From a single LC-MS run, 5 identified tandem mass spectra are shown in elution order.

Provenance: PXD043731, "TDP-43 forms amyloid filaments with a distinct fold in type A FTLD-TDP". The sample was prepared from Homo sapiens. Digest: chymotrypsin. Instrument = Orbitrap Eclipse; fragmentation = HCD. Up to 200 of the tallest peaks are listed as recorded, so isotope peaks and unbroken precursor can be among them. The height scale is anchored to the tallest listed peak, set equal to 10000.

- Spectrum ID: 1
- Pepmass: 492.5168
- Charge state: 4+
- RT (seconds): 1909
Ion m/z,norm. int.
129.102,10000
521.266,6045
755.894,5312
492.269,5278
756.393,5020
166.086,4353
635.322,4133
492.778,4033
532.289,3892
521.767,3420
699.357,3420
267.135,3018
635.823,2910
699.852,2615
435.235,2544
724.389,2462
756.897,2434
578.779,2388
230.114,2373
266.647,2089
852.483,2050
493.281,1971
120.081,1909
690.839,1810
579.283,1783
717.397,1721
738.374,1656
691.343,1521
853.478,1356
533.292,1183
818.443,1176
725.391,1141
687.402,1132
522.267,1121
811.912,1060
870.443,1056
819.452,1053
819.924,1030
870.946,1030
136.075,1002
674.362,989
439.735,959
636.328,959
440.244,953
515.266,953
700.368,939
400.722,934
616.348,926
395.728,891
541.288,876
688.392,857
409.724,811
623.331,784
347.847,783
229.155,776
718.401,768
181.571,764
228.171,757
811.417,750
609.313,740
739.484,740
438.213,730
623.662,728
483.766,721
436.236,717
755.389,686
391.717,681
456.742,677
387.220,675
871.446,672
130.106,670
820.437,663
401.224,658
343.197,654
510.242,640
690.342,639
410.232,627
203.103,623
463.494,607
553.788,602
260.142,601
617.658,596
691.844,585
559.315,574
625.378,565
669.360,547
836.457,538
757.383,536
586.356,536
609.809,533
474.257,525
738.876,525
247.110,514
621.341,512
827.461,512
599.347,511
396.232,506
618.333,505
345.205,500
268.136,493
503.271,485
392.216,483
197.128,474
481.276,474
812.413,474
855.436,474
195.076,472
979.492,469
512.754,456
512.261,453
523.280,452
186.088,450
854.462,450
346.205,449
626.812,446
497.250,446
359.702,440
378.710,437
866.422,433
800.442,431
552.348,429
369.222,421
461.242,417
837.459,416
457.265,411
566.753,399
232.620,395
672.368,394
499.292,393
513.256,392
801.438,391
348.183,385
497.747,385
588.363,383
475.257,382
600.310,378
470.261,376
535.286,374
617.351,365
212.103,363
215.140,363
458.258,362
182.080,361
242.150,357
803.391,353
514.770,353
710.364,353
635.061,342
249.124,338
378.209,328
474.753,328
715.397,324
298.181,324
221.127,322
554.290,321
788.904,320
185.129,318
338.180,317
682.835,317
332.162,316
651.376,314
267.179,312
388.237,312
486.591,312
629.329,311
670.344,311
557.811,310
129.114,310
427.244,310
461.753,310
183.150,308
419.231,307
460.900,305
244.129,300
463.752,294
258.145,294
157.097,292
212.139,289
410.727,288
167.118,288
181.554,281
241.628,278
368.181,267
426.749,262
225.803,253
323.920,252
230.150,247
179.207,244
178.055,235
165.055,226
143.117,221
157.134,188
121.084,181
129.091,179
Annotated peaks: y1 +Y at 182.080 | y2 +R at 338.180 | y3 +P at 435.235 | y4 +P at 532.289 | y4^2+ at 266.647 | y7^2+ +RSH at 456.742 | y8^2+ +E at 521.266 | y8^3+ at 347.847 | y9^2+ +D at 578.779 | y10^2+ +L at 635.322 | y11^2+ +Q at 699.357 | y12^2+ +L at 755.894 | y13^2+ +Q at 819.924 | y14^2+ +T at 870.443 | y15^3+ +K at 623.331 | b2 +VK at 228.171 | y4-17 at 515.266 | y6-18 at 738.374 | y8-18^2+ at 512.261 | y8-17^2+ at 512.754 | y10-17^2+ at 626.812 | y11-18^2+ at 690.342 | y11-17^2+ at 690.839 | y13-17^2+ at 811.417 | b5-18 at 552.348 | internal-TQL at 343.197 | internal-LQLD at 470.261 | internal-ERSH at 510.242 | immonium R at 129.114 | immonium Y at 136.075 | y8^3+ iso1 at 348.183 | y3 iso1 at 436.236 | y8-17^2+ iso1 at 513.256 | y8^2+ iso1 at 521.767 | y8^2+ iso2 at 522.267 | y4 iso1 at 533.292 | y9^2+ iso1 at 579.283 | y15^3+ iso1 at 623.662 | y10^2+ iso1 at 635.823 | y10^2+ iso2 at 636.328 | y11-17^2+ iso1 at 691.343 | y11-17^2+ iso2 at 691.844 | y12^2+ iso1 at 756.393 | y12^2+ iso2 at 756.897 | y13-17^2+ iso1 at 811.912 | y13-17^2+ iso2 at 812.413 | y14^2+ iso1 at 870.946 | y14^2+ iso2 at 871.446
Peptide candidates:
1) VKTQLQLDERSHPPRY - 99%
Modified residues: none
Calculated mass: 1966.0385 Da
Backbone bonds with an ion: 13 of 15
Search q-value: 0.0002
Order not fixed by the main ion series: R10-H12

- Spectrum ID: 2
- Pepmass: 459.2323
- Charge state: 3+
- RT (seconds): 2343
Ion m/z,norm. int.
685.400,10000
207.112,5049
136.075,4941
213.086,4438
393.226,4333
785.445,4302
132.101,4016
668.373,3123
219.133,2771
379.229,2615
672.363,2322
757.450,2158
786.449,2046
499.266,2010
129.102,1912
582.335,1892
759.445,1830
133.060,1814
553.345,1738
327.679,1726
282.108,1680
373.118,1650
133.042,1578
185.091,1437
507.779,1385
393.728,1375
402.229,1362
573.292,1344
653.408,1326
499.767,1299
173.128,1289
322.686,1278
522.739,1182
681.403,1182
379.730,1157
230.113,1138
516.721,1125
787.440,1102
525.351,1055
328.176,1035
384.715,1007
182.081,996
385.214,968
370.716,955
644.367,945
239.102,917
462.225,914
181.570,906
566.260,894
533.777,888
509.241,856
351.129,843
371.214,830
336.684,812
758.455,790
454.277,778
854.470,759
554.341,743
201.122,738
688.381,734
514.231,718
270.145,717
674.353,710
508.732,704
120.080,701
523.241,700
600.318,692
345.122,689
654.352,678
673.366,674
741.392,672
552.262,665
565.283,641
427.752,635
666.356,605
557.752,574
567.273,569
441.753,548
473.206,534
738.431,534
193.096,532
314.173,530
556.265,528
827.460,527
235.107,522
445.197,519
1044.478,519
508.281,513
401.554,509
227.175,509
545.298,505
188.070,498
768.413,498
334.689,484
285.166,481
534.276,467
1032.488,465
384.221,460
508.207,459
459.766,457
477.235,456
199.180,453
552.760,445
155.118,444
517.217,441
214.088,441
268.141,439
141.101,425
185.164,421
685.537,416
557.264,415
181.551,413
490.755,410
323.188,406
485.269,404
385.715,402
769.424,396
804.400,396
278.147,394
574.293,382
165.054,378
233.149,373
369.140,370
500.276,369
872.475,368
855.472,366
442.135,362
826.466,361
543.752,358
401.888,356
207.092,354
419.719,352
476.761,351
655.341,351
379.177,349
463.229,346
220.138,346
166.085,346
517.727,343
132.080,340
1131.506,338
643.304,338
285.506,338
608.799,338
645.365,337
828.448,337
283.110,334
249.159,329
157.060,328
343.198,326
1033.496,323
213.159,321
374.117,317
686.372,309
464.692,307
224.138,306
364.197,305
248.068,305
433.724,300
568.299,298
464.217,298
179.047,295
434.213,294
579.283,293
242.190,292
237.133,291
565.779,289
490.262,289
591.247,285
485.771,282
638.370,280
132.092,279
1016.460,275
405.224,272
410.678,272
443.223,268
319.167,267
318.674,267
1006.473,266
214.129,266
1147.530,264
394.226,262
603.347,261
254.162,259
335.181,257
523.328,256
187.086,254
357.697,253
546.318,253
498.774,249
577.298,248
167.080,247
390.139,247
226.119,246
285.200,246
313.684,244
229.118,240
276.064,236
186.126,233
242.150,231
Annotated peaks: y1 +L at 132.101 | y2 +S at 219.133 | y5 +PDC[Carbamidomethyl] at 591.247 | b2 +QR at 285.166 | b3 +C[Carbamidomethyl] at 445.197 | b4 +K at 573.292 | b5 +V at 672.363 | b5^2+ at 336.684 | b6 +I at 785.445 | b6^2+ at 393.226 | b7^2+ +P at 441.753 | b8^2+ +D at 499.266 | b9^2+ +C[Carbamidomethyl] at 579.283 | y2-18 at 201.122 | b2-17 at 268.141 | b4-17 at 556.265 | b4-18^2+ at 278.147 | b5-18 at 654.352 | b5-18^2+ at 327.679 | b6-17 at 768.413 | b6-18^2+ at 384.221 | b6-17^2+ at 384.715 | b8-18^2+ at 490.262 | b8-17^2+ at 490.755 | a4 at 545.298 | a5 at 644.367 | a6 at 757.450 | internal-PDC[Carbamidomethyl] at 373.118 | immonium C(cam) at 133.042 | y2 iso1 at 220.138 | internal-PDC[Carbamidomethyl] iso1 at 374.117 | b6-17^2+ iso1 at 385.214 | b6-17^2+ iso2 at 385.715 | b6^2+ iso1 at 393.728 | b6^2+ iso2 at 394.226 | b8^2+ iso1 at 499.767 | b4 iso1 at 574.293 | a5 iso1 at 645.365 | b5 iso1 at 673.366 | a6 iso1 at 758.455 | b6 iso1 at 786.449
Peptide candidates:
1) QRC[Carbamidomethyl]KVIPDC[Carbamidomethyl]SL - 99%
Modified residues: carbamidomethylation on C3 and carbamidomethylation on C9
Calculated mass: 1374.6748 Da
Backbone bonds with an ion: 9 of 10
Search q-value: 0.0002
Order not fixed by the main ion series: Q1-R2

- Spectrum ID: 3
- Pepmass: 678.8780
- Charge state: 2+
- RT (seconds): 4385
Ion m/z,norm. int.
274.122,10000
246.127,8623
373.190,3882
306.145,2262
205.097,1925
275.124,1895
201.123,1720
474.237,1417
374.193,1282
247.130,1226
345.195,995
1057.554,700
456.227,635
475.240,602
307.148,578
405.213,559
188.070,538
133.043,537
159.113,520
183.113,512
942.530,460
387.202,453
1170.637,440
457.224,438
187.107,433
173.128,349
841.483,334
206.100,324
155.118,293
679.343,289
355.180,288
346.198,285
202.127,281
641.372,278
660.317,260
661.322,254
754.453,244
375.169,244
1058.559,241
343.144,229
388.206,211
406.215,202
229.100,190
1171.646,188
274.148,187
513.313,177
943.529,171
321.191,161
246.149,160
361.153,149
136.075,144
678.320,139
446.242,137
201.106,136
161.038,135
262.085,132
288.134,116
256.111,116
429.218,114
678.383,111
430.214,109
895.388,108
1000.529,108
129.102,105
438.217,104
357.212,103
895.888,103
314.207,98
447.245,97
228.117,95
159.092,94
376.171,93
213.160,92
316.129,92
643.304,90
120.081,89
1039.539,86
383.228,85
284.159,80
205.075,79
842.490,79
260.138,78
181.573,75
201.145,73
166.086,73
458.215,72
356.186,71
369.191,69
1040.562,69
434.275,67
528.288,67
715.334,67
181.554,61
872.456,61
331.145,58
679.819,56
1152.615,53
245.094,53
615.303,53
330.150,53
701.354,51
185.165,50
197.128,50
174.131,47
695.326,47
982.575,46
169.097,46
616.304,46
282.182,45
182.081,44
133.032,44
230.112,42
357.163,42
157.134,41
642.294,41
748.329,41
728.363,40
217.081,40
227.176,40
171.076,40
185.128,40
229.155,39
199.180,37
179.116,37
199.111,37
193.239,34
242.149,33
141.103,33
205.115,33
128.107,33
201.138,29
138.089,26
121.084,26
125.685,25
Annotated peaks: y4 at 357.212 | y5 +R at 513.313 | y6 +Q at 641.372 | y6^2+ at 321.191 | y7 +L at 754.453 | y8 +S at 841.483 | y9 +T at 942.530 | y10 +D at 1057.554 | y11 +L at 1170.637 | b2 +SV at 187.107 | b9 at 1000.529 | y3-18 at 242.149 | y10-18 at 1039.539 | y11-18 at 1152.615 | b2-18 at 169.097 | b3-18 at 282.182 | a2 at 159.113 | y8 iso1 at 842.490 | y9 iso1 at 943.529 | y10 iso1 at 1058.559 | y11 iso1 at 1171.646
Peptide candidates:
1) SVLDTSLQRPAGL - 90%
Modified residues: none
Calculated mass: 1355.7409 Da
Backbone bonds with an ion: 8 of 12
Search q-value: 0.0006
Order not fixed by the main ion series: S1-V2, P10-L13

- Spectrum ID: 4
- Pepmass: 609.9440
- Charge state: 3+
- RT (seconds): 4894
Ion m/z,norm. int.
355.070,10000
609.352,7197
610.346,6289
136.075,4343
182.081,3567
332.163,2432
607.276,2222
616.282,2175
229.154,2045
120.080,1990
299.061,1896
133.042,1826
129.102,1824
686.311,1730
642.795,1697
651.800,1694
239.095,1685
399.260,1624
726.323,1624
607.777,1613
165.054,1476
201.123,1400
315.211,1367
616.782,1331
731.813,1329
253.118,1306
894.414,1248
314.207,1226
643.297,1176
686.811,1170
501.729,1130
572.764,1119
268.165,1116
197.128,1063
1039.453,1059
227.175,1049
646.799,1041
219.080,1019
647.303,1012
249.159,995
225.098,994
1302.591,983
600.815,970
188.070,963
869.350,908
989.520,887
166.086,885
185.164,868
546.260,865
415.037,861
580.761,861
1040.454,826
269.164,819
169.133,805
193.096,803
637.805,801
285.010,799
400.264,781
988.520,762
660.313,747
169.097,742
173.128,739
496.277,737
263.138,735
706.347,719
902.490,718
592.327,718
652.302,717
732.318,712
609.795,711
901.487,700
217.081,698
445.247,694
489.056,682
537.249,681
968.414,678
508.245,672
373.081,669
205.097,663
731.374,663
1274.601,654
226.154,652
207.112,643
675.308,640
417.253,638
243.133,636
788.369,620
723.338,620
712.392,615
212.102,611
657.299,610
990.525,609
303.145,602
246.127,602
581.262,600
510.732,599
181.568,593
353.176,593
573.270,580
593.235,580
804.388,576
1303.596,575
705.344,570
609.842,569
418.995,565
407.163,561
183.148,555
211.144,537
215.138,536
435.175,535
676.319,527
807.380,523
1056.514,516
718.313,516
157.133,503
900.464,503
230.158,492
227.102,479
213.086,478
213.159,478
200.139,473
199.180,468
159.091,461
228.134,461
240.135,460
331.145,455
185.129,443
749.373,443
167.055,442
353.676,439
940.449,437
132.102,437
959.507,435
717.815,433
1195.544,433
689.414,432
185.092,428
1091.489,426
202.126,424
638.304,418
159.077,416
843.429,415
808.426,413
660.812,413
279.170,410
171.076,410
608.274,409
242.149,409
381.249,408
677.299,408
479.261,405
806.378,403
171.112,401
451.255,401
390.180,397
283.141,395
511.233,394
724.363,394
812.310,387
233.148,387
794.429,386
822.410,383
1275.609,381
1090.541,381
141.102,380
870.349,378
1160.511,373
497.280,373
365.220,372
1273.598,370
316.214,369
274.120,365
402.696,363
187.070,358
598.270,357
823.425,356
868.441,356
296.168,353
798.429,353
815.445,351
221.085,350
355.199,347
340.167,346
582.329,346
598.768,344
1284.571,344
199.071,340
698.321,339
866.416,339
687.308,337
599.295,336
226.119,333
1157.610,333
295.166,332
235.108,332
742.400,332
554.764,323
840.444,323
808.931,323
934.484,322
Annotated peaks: y1 +Y at 182.081 | y2 +A at 253.118 | b2 +NP at 212.102 | b6 at 712.392 | b7 +M at 843.429 | b8 +G at 900.464 | b9^2+ +D at 508.245 | b10^2+ +E at 572.764 | b11^2+ +S at 616.282 | b12 +A at 1302.591 | b12^2+ at 651.800 | b13^2+ +C[Carbamidomethyl] at 731.813 | b14^2+ +I at 788.369 | y2-18 at 235.108 | b11-18^2+ at 607.276 | b12-18 at 1284.571 | b12-18^2+ at 642.795 | a12 at 1274.601 | immonium C(cam) at 133.042 | immonium Y at 136.075 | b10^2+ iso1 at 573.270 | b11-18^2+ iso1 at 607.777 | b11-18^2+ iso2 at 608.274 | b11^2+ iso1 at 616.782 | b12-18^2+ iso1 at 643.297 | b12^2+ iso1 at 652.302 | b13^2+ iso1 at 732.318 | a12 iso1 at 1275.609 | b12 iso1 at 1303.596
Peptide candidates:
1) NPHIHLMGDESAC[Carbamidomethyl]IAY - 99%
Modified residues: carbamidomethylation on C13
Calculated mass: 1826.8080 Da
Backbone bonds with an ion: 11 of 15
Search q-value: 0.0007
Order not fixed by the main ion series: N1-P2, H3-L6

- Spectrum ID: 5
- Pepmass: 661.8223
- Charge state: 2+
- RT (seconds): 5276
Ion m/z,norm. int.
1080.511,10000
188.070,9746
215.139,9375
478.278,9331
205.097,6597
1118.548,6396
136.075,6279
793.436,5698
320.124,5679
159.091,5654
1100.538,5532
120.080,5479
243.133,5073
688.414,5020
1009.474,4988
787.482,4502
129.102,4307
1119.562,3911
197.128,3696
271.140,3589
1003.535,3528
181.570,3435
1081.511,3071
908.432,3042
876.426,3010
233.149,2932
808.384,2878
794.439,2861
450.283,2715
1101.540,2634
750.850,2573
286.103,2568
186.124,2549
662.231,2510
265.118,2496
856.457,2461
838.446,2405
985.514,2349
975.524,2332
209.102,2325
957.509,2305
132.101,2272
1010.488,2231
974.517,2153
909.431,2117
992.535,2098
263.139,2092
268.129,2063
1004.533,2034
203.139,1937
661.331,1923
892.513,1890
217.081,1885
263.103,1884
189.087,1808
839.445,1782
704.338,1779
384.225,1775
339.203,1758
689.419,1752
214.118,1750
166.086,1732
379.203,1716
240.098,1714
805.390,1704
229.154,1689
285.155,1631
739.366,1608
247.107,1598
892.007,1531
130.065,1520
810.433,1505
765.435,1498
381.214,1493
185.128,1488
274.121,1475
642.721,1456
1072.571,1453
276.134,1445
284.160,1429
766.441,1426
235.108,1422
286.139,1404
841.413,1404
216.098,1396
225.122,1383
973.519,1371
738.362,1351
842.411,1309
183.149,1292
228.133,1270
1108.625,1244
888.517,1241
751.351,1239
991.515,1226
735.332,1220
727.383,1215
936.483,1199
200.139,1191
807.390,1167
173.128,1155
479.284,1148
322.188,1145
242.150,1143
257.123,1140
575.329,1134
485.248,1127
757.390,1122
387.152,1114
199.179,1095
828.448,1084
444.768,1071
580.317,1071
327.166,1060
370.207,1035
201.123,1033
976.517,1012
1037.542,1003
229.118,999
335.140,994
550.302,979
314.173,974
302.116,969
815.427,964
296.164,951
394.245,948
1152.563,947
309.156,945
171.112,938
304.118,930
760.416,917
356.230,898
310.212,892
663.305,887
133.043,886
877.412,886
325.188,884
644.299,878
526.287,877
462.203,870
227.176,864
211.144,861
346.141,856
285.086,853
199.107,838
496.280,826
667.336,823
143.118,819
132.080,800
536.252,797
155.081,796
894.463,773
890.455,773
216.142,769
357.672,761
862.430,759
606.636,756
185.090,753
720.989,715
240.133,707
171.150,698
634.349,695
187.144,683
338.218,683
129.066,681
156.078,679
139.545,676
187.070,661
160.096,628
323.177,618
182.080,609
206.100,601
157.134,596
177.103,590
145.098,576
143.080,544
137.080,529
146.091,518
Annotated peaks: y1 +W at 205.097 | y2 +D at 320.124 | y7 at 908.432 | y8 +T at 1009.474 | y9 +A at 1080.511 | b2 +EL at 243.133 | b3 +A at 314.173 | b7 at 757.390 | b8 +V at 856.457 | b9 +F at 1003.535 | b10 +D at 1118.548 | y2-18 at 302.116 | b2-18 at 225.122 | b3-18 at 296.164 | b7-18 at 739.366 | b8-18 at 838.446 | b9-18 at 985.514 | b10-18 at 1100.538 | a2 at 215.139 | a9 at 975.524 | immonium F at 120.080 | immonium W at 159.091 | immonium W iso1 at 160.096 | y1 iso1 at 206.100 | a2 iso1 at 216.142 | b8-18 iso1 at 839.445 | y7 iso1 at 909.431 | b9 iso1 at 1004.533 | y9 iso1 at 1081.511 | b10-18 iso1 at 1101.540
Peptide candidates:
1) ELATGREVFDW - 99%
Modified residues: none
Calculated mass: 1321.6303 Da
Backbone bonds with an ion: 7 of 10
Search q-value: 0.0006
Order not fixed by the main ion series: E1-L2, G5-E7